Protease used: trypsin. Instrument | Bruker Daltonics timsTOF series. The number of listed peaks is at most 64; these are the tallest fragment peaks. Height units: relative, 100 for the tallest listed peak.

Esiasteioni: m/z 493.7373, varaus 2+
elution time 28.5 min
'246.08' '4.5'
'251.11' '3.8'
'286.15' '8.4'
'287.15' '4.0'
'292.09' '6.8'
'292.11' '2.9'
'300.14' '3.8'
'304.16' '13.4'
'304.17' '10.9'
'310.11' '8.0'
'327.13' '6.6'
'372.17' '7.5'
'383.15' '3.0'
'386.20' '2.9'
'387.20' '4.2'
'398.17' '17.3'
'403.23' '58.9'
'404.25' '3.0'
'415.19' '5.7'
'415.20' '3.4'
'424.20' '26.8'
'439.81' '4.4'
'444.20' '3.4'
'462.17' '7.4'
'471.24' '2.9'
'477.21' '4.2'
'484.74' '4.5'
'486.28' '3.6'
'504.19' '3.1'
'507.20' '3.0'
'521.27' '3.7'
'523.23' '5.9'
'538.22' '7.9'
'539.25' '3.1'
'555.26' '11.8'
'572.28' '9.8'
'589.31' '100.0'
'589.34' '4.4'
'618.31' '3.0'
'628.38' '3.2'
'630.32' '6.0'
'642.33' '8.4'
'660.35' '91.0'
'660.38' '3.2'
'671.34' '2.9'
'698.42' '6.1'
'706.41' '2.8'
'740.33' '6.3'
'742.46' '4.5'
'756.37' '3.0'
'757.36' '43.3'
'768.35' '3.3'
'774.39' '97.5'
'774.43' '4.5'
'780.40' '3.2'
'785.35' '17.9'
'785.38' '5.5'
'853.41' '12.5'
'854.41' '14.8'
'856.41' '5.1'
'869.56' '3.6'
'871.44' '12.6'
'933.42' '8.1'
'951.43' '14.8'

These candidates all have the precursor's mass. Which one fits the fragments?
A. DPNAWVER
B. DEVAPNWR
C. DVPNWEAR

Answer: A

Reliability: 99%
Peaks accounted for: y2-H2O = 286.15; y2 = 304.16; b3-NH3 = 310.11; b3 = 327.13; internal NAW = 372.17; y3-NH3 = 386.20; b4 = 398.17; y3 = 403.23; internal NAWV = 471.24; prec-H2O++ = 484.74; y4-NH3 = 572.28; y4 = 589.31; y5-H2O = 642.33; y5 = 660.35; y6-H2O = 756.37; y6-NH3 = 757.36; y6 = 774.39; y7-NH3 = 854.41; y7 = 871.44